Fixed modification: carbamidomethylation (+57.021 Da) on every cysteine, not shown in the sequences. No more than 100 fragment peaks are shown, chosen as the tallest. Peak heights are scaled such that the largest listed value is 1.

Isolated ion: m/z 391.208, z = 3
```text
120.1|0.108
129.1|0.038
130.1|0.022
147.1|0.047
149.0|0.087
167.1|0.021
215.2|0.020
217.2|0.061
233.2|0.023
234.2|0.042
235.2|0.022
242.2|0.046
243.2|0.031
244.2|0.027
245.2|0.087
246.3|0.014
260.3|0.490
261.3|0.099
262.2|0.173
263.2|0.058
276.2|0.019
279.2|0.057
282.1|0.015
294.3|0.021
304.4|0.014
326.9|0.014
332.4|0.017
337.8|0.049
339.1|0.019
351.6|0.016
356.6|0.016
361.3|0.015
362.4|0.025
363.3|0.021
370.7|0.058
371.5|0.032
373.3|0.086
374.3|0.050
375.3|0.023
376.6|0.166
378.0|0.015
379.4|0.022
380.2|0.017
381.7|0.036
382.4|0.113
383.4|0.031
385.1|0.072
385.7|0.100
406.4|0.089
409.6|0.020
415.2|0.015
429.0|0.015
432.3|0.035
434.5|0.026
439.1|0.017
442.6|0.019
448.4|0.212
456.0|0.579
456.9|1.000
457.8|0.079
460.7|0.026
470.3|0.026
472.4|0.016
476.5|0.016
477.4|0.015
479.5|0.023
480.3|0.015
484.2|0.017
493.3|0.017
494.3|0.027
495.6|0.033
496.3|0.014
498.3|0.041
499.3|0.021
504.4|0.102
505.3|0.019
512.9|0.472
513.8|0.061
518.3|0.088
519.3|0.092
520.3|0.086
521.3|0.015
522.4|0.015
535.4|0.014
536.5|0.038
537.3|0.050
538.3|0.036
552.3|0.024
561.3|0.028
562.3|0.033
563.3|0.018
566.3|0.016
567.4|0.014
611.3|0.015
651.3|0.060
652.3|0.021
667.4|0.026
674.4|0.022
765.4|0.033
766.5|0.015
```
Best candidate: FNVHIEGDLK - 99%
Molecular formula: C53H82N14O16
Calculated mass: 1170.6033 Da
Intensity explained: 51%
Cleavages seen: 8 of 9
Matched peaks: b8²⁺ at 456.9, y8²⁺ at 456.0, y2 at 260.3, y9²⁺ at 512.9, b2 at 262.2, imm F at 120.1, b9-H2O²⁺ or y9-NH3²⁺ at 504.4, y7²⁺ at 406.4, b2-NH3 at 245.2, y1 at 147.1, b4 at 498.3, y4 at 432.3, y5 at 561.3, y6 at 674.4

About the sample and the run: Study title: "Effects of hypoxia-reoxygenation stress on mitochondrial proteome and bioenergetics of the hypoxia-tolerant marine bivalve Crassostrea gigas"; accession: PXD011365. This sample is of Magallana gigas origin. Conditions of this sample: material: gill mitochondria; extract: phosphoprotein-enriched mitochondrial proteins. Digestion: trypsin. Which fragmentation method? CID. Fragment tolerance: 0.5 m/z.